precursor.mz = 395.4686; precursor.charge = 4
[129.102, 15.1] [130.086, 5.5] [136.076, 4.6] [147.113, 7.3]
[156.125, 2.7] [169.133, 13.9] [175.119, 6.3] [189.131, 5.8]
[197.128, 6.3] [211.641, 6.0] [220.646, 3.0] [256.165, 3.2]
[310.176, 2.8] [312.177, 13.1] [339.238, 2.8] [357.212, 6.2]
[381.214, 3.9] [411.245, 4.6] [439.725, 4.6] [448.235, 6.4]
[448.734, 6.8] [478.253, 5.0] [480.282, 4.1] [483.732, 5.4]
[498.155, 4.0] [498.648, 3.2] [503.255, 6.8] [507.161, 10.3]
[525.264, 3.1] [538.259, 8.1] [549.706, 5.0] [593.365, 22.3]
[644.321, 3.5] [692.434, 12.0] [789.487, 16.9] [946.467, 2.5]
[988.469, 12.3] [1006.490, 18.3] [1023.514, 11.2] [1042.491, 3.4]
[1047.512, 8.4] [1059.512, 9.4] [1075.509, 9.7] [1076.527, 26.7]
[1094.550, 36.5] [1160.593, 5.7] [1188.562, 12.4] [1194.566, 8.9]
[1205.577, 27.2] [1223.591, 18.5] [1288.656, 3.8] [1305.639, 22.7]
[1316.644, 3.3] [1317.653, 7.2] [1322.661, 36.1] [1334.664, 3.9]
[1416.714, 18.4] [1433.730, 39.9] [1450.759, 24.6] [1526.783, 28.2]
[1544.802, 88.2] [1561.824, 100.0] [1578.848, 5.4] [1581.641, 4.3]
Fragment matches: y1 at 147.113; y7 2+ at 448.235; y8 at 1023.514; y9 at 1094.550; y10 at 1223.591; y11 at 1322.661; y12 at 1450.759; b2 2+ at 129.102; b12 3+ at 478.253; y1-NH3 at 130.086; y3-NH3 at 357.212; y8-NH3 at 1006.490; y8-H2O 2+ at 503.255; y10-H2O at 1205.577; y11-NH3 at 1305.639; y12-NH3 at 1433.730; b3-NH3 at 339.238; b9-NH3 at 1075.509; b9-NH3 2+ at 538.259; b11-NH3 at 1316.644; prec at 1578.848; y7 2+ iso1 at 448.734
Possible sequences:
1. KKVEAQLQELQVK, carrying a calcium ion in place of two protons (+37.947 Da) at an undetermined site - 0.90
Neutral mass: 1577.845 Da

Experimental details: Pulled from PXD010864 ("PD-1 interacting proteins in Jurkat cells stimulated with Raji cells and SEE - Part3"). Species: Homo sapiens. Digested with trypsin. Measured on Orbitrap Fusion Lumos. Multiply charged fragments may be listed at their singly charged m/z, since the data were charge-deconvoluted.